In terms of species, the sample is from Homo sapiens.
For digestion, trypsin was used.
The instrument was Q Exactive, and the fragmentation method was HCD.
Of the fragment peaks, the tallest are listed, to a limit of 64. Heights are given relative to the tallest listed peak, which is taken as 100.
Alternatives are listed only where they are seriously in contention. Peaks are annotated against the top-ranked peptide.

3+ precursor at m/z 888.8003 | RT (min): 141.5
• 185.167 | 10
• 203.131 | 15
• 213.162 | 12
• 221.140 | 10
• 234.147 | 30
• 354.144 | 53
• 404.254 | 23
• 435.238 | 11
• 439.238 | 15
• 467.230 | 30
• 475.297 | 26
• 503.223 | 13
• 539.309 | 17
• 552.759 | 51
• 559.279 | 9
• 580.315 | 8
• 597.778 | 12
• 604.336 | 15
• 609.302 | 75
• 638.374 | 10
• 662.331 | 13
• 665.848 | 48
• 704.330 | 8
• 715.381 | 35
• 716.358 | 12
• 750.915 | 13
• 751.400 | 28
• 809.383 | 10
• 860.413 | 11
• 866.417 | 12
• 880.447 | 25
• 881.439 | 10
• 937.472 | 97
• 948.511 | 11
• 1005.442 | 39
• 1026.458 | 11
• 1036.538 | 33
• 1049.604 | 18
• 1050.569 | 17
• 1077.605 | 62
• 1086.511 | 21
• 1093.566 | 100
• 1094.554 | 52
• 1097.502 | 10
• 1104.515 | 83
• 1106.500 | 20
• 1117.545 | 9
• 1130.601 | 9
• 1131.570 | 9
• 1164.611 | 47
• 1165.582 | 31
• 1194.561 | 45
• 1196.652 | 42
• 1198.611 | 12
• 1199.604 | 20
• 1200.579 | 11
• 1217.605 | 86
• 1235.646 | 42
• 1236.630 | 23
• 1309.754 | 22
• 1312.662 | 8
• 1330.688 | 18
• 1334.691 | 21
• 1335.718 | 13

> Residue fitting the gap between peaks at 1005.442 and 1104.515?
The gap comes to 99.073. The residue that fits is valine (V), residue mass 99.068.

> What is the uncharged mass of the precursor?
M = (m/z − 1.00728) × 3 = 2663.379 Da.

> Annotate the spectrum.
234.147: y2 | 404.254: y4 | 475.297: y5 | 604.336: y6 | 751.400: y7 | 880.447: y8 | 937.472: y9 | 1036.538: y10 | 1093.566: y11 | 1164.611: y12 | 1235.646: y13 | 1334.691: y14 | 1005.442: b10 | 1104.515: b11 | 1217.605: b12 | 1330.688: b13 | 609.302: y13-H2O²⁺ | 715.381: y15-H2O²⁺ | 1094.554: y22-NH3²⁺ | 1086.511: b11-H2O | 1199.604: b12-H2O | 1200.579: b12-NH3 | 1312.662: b13-H2O | 185.167: int VL-CO | 213.162: int VL

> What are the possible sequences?
#1 ITGTSQADC[+57.0215]AVLIVAAGVGEFEAGISK: firm, 99%

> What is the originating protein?
Elongation factor 1-alpha 1 (EEF1A1, P68104), residues 103 to 129 (not unique: other genes encoding it, 2).

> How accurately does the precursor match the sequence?
m/z (calc) = 888.7898; error = +11.8 ppm.

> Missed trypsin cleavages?
None were missed.

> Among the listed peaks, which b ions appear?
b10, b11, b12 and b13.